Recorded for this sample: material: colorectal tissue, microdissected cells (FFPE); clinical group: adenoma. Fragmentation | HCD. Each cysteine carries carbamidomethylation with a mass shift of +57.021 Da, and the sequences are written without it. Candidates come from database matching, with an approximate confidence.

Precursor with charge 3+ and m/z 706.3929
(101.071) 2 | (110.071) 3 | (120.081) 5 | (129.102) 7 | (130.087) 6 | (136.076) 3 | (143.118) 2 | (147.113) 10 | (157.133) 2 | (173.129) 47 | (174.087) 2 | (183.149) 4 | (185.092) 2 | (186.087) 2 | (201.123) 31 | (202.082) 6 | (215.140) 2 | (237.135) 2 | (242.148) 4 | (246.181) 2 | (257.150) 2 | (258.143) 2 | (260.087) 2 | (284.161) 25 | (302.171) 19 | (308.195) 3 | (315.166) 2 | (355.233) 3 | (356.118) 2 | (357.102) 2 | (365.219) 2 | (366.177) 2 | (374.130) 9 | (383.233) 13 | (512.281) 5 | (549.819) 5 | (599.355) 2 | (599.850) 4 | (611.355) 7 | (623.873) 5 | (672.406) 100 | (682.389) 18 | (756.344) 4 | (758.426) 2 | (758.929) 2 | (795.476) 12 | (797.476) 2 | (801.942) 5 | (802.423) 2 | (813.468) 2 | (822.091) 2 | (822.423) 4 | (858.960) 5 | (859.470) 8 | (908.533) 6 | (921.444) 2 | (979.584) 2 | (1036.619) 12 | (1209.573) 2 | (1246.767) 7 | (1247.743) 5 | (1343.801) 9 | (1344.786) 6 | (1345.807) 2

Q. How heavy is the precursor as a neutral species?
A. Mass (neutral) 2116.157 Da, computed as (m/z − 1.00728) × 3.

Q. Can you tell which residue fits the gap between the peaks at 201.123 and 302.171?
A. Gap 101.048: threonine (T), residue mass 101.048.

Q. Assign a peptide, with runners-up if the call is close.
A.
#1 SLTVNSGDPPLGALLAVEHVK	confident

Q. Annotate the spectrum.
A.
y1 147.113
y2 246.181
y3 383.233
y4 512.281
y5 611.355
y6 682.389
y7 795.476
y9 979.584
y10 1036.619
y12 1246.767
y12^2 623.873
y13 1343.801
y13^2 672.406
y15^2 758.426
y16^2 801.942
y17^2 858.960
b2 201.123
b3 302.171
y1-H2O 129.102
y1-NH3 130.087
b3-H2O 284.161
b8-H2O 756.344
a2 173.129
internal NS-CO 174.087
internal NS 202.082
internal LT 215.140
internal HV 237.135
internal LGA 242.148
internal SGD 260.087
internal PPL 308.195
internal TVN 315.166
internal LGAL 355.233
internal PPLG 365.219
internal VEH 366.177
internal NSGD 374.130
immonium H 110.071
y15^2+i 758.929

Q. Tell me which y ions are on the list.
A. y1, y2, y3, y4, y5, y6, y7, y9, y10, y12, y13, y15, y16 and y17.

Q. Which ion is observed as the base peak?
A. m/z 672.406: y13^2, the last 13 residues (PPLGALLAVEHVK), charge 2+.

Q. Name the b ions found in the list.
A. b2 and b3.

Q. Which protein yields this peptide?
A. Bifunctional glutamate/proline--tRNA ligase (EPRS1, P07814), residues 5 to 25.